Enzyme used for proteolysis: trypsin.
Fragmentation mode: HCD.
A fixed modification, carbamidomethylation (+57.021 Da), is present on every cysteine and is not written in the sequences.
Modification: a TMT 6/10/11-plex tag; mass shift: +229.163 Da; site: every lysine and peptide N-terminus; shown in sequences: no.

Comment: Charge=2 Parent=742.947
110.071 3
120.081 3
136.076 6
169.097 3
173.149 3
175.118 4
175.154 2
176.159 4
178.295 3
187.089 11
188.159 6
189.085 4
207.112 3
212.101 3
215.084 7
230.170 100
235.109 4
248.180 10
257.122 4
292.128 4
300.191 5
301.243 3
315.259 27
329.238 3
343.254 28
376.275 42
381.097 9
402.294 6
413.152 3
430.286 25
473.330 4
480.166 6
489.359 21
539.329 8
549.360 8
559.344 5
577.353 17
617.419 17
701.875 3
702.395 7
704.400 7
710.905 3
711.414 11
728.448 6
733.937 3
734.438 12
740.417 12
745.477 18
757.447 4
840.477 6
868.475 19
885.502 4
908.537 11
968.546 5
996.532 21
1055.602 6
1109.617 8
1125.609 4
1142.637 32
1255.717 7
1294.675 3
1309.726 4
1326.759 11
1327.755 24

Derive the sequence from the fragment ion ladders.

With m/z 742.947 and charge 2+, the precursor has a neutral mass of 1483.879 Da.

y series, reading in from the C-terminus, initial value water plus a proton (19.018):
y1 376.275: +357.257 = K(+229.16)
y2 489.359: +113.084 = L/I
y3 617.419: +128.060 = Q
y4 745.477: +128.058 = Q
y5 908.537: +163.060 = Y
y6 1055.602: +147.065 = F
y7 1142.637: +87.035 = S
Between the last y ion and the whole peptide (MH+): 342.25 = L/I with the terminal +229.16

Beginning at a proton (1.007), read the b ions from the N-terminus:
b1 343.254: +342.247 = L/I with the terminal +229.16
b2 430.286: +87.032 = S
b3 577.353: +147.067 = F
b4 740.417: +163.064 = Y
b5 868.475: +128.058 = Q
b6 996.532: +128.057 = Q
b7 1109.617: +113.085 = L/I
Gap between the last b ion and the whole peptide (MH+, less water): 357.26 = K(+229.16)

ISFYQQIK, calculated mass 1483.880 Da, is the peptide that was matched. The masses do not tell L from I, so that choice is not read from the ladders.

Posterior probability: 99%
Assigned peaks:
376.275: y1 +K
489.359: y2 +I
617.419: y3 +Q
745.477: y4 +Q
908.537: y5 +Y
1055.602: y6 +F
1142.637: y7 +S
343.254: b1 +I
430.286: b2 +S
577.353: b3 +F
740.417: b4 +Y
868.475: b5 +Q
996.532: b6 +Q
1109.617: b7 +I
728.448: y4-NH3
1125.609: y7-NH3
559.344: b3-H2O
315.259: a1
402.294: a2
549.360: a3
840.477: a5
733.937: prec-H2O++
734.438: prec-NH3++
207.112: int(SF-CO)
235.109: int(SF)
257.122: int(QQ)
292.128: int(YQ)
120.081: F immonium
136.076: Y immonium
230.170: tag ion